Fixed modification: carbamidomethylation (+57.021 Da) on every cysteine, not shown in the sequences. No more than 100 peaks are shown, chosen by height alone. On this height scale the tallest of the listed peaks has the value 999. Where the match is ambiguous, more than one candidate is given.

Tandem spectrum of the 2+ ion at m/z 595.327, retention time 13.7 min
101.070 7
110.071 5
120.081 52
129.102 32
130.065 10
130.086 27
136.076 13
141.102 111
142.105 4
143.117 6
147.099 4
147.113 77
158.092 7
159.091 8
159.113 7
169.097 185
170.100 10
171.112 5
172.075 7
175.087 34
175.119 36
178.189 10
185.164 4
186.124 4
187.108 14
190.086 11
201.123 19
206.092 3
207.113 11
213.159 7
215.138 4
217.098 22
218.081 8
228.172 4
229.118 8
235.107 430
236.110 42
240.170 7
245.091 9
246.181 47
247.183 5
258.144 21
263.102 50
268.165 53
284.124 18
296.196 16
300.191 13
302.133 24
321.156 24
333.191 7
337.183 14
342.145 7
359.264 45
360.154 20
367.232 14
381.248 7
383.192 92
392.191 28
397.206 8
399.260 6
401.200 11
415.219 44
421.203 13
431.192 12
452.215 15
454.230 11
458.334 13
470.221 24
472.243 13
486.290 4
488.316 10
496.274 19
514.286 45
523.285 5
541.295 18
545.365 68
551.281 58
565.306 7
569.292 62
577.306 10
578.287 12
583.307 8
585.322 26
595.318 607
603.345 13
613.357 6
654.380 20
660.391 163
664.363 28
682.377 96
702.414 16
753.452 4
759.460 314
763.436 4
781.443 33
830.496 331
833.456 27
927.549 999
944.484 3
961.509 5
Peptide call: DFPAVDSVLVK
Chance of being right: 99%
Close rivals: n/a
Calculated monoisotopic mass: 1188.6390 Da | Matched intensity: 70% | Backbone bonds with an ion: 9 of 10 | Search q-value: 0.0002 | Precursor neutral mass: 1188.639 Da | Residues the ladder does not order: D1-F2
Fragment ions: immonium F = 120.081; y1-H2O = 129.102; y1-NH3 = 130.086; int. PA-CO = 141.102; int. PA-CO iso1 = 142.105; int. AV-CO = 143.117; y1 = 147.113; int. SV-CO = 159.113; int. PA = 169.097; int. PA iso1 = 170.100; int. AV = 171.112; int. VL-CO = 185.164; int. SV = 187.108; int. VL = 213.159; y2-H2O = 228.172; a2 = 235.107; a2 iso1 = 236.110; b2-H2O = 245.091; y2 = 246.181; y2 iso1 = 247.183; b2 = 263.102; int. PAV = 268.165; int. VDS-H2O = 284.124; int. SVL = 300.191; int. VDS = 302.133; b3-H2O = 342.145; y3 = 359.264; b3 = 360.154; int. PAVD = 383.192; int. SVLV = 399.260; int. VDSV = 401.200; int. DSVL = 415.219; b4 = 431.192; y4 = 458.334; int. PAVDS = 470.221; y5 = 545.365; int. PAVDSV = 569.292; y6 = 660.391; y7 = 759.460; y8 = 830.496; y9 = 927.549

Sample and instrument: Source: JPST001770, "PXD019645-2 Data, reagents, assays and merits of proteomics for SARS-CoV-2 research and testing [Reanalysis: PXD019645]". The protease here was trypsin. Tandem mass spectra were obtained on Orbitrap Fusion Lumos.